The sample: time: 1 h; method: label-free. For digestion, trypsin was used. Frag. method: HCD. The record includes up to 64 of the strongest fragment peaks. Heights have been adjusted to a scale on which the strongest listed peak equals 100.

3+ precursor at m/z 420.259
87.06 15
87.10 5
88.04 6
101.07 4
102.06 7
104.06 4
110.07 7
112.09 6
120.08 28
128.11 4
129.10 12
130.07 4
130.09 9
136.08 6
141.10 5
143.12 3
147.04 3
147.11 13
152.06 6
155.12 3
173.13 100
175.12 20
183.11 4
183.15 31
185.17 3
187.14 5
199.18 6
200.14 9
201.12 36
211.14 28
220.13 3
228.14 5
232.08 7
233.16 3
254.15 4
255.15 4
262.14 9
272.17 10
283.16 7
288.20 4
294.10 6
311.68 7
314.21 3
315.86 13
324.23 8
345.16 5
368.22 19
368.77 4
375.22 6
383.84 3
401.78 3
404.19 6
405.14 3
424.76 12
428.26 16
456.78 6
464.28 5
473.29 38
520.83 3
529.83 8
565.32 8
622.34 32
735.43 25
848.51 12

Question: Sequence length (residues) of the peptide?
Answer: Peptide length = 12 residues.

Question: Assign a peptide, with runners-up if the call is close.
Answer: {"SILPLLGHGVPR": "firm"}

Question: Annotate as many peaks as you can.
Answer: {"175.12": "y1 +R", "272.17": "y2 +P", "428.26": "y4 +GV", "565.32": "y5 +H", "283.16": "y5++", "622.34": "y6 +G", "311.68": "y6++", "735.43": "y7 +L", "368.22": "y7++", "848.51": "y8 +L", "424.76": "y8++", "473.29": "y9++ +P", "315.86": "y9+++", "529.83": "y10++ +L", "201.12": "b2 +SI", "314.21": "b3 +L", "255.15": "y2-NH3", "183.11": "b2-H2O", "173.13": "a2", "183.15": "int. LP-CO", "211.14": "int. LP", "254.15": "int. GVP", "324.23": "int. ILP", "110.07": "imm. H", "112.09": "imm. R-NH3"}